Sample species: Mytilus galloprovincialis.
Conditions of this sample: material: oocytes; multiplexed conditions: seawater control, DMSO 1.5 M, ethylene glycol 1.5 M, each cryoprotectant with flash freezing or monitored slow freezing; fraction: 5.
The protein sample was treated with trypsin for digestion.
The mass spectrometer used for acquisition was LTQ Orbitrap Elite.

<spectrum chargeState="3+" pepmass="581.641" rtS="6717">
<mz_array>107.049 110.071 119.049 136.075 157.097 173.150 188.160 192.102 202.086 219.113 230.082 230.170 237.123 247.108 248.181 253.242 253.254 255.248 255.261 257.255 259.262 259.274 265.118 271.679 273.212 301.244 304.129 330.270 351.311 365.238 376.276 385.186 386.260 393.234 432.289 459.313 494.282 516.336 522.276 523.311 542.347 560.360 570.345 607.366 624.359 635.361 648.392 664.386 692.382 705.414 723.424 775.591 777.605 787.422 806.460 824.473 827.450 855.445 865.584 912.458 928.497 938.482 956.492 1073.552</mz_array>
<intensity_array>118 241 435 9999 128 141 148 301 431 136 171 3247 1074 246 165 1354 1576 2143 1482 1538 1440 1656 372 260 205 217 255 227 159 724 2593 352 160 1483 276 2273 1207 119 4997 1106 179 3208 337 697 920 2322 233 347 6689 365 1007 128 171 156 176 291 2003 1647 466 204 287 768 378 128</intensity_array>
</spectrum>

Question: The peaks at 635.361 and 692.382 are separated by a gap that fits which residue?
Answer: The difference is 57.021, which corresponds to glycine (G), residue mass 57.021.

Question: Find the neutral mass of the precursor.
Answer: 1741.901 Da = 3 × (m/z − 1.00728).

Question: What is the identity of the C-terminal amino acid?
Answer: K (lysine).

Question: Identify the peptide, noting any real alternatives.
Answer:
* (tmt)-YELGYTYTM(ox)K(tmt) 99%

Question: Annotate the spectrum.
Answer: imm Y = 136.075, tag ion = 230.170, internal YT-CO = 237.123, internal YT-H2O = 247.108, internal YT = 265.118, a1 = 365.238, y1 = 376.276, b1 = 393.234, y2-CH4SO = 459.313, a2 = 494.282, b2 = 522.276, y2 = 523.311, y3-CH4SO = 560.360, a3 = 607.366, y3 = 624.359, b3 = 635.361, a4 = 664.386, b4 = 692.382, y4-CH4SO = 723.424, y4 = 787.422, y5-CH4SO = 824.473, a5 = 827.450, b5 = 855.445, a6 = 928.497, b6-H2O = 938.482, b6 = 956.492

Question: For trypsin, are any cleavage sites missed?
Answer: Missed sites: 0.

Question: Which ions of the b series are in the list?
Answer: b1, b2, b3, b4, b5 and b6.